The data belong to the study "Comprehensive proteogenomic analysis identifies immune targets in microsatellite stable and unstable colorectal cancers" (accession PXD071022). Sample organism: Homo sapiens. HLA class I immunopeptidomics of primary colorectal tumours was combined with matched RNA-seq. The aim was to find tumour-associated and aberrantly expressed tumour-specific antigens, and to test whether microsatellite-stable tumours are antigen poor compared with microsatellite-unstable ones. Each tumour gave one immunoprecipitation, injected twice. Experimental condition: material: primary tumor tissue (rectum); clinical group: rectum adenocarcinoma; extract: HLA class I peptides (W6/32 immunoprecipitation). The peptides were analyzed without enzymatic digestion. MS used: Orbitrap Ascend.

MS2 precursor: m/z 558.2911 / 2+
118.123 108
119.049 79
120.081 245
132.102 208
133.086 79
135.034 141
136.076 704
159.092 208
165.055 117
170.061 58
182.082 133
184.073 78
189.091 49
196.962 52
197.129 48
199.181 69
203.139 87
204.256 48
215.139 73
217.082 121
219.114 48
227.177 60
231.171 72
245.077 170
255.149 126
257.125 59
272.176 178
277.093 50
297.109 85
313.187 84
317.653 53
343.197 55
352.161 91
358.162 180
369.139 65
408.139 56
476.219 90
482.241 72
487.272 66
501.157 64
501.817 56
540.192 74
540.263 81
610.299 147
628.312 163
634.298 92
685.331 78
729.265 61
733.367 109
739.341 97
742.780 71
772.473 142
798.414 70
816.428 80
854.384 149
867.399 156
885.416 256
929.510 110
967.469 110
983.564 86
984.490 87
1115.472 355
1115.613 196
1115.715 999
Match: QALWEEQVL
How sure: probable
Modified residues: none
Theoretical neutral mass: 1114.5659 Da
Error: +1.6 ppm
Share of listed intensity explained: 20%
Bond coverage: 4 of 8
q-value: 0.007
Protein: Mitochondrial import inner membrane translocase subunit Tim29 (TIMM29, Q9BSF4)
Residues: 229-237
Measured neutral mass: 1114.568 Da
Order not shown by the fragments: Q1-L3, W4-E5, E6-Q7
Assignments: [(885.416, "b(7)"), (132.102, "y(1)"), (159.092, "immonium W"), (628.312, "b(5)"), (867.399, "b(7)-H2O"), (610.299, "b(5)-H2O"), (967.469, "b(8)-NH3"), (739.341, "b(6)-H2O"), (984.490, "b(8)"), (313.187, "b(3)"), (482.241, "b(4)-NH3"), (231.171, "y(2)")]